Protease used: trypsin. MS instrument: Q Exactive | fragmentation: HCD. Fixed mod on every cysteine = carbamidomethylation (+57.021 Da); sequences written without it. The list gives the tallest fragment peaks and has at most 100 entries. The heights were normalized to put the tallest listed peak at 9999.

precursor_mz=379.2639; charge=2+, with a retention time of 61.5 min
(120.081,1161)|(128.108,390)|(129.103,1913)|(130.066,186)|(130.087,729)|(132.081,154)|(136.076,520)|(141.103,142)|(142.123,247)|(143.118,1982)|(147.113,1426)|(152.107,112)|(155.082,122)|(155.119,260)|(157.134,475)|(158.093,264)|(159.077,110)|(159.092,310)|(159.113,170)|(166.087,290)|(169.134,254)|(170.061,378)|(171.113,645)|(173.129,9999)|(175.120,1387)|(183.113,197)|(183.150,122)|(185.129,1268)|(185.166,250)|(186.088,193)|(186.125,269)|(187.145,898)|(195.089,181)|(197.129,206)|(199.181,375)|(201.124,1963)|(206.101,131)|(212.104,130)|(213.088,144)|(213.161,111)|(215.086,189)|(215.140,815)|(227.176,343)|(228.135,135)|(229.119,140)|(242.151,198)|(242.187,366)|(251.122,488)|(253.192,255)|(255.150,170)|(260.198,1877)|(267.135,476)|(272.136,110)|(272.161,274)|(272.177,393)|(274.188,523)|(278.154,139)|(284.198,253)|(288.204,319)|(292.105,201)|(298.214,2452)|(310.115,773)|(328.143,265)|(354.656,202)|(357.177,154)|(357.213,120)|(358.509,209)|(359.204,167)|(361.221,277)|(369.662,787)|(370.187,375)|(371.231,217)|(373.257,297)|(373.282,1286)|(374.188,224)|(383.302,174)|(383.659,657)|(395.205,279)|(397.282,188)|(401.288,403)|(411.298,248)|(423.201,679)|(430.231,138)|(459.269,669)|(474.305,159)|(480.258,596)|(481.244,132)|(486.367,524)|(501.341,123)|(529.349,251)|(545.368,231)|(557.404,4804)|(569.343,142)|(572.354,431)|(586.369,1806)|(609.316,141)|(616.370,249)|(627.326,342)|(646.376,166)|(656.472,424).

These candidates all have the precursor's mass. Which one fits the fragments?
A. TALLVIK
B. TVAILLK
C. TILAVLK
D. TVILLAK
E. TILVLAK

Option B. Matched b and y ions stand at 3 for A, 8 for B, 4 for C, 4 for D and 3 for E.

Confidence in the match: very strong
Assigned peaks:
ion	m/z
y1-H2O+	129.103
y1-NH3+	130.087
y1+	147.113
a2+	173.129
b2-H2O+	183.113
b2+	201.124
y2-H2O+	242.187
y2+	260.198
b3+	272.161
internal VAI	284.198
internal AIL	298.214
y3+	373.282
internal VAIL	397.282
internal AILL	411.298
y4+	486.367
y5+	557.404
y6+	656.472